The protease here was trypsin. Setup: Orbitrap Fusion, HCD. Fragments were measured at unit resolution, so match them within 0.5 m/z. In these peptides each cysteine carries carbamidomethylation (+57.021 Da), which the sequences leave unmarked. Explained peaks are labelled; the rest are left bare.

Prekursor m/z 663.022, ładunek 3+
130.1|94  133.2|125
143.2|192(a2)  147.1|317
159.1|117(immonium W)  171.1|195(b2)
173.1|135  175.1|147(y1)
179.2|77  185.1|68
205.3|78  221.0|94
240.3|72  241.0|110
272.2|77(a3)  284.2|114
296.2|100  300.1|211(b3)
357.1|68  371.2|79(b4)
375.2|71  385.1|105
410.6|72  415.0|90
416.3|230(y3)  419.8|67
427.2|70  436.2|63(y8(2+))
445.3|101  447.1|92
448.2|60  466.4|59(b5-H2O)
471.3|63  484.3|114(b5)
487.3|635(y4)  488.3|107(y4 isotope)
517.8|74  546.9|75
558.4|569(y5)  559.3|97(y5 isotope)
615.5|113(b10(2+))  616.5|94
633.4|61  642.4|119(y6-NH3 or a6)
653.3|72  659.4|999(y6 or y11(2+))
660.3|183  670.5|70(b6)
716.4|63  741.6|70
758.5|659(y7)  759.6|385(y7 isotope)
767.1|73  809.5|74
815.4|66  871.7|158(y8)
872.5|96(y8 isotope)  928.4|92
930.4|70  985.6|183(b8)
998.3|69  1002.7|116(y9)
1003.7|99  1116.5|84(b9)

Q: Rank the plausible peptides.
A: {"VAEALWWEMLVTAAIQR": "99%"}

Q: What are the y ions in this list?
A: y1, y3, y4, y5, y7, y8 and y9.